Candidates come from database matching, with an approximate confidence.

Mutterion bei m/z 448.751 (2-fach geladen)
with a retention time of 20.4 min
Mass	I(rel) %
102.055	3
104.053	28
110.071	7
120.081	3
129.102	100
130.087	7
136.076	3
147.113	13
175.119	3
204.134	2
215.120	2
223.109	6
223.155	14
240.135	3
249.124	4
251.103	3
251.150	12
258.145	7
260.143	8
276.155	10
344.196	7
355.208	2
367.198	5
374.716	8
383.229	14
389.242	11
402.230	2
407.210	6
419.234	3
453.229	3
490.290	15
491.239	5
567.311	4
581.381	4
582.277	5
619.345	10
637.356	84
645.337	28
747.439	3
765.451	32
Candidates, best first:
1. MKFTLEK (confidence 0.99)
Molecular formula: C41H69N9O11S | Intensity explained: 75% | Residues whose order the peaks leave open: none
Labelled peaks: y1-H2O 129.10, y5 637.36, y6 765.45, imm M 104.05, y4 490.29, y6++ 383.23, y1 147.11, y3 389.24, y2 276.16, y5-H2O 619.35, y6-NH3++ 374.72, b2 260.14, y2-H2O 258.15, y1-NH3 130.09, b3 407.21, int FT 249.12, imm F 120.08, y6-H2O 747.44, imm E 102.06

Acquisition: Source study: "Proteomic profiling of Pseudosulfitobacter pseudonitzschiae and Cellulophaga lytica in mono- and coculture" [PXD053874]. The study covers Cellulophaga lytica and Pseudosulfitobacter pseudonitzschiae. Recorded for this sample: material: cells from agar colonies; medium: RMAR agar (1.2% agar). The peptides result from digestion with trypsin. Acquired on Orbitrap Exploris 480 with HCD.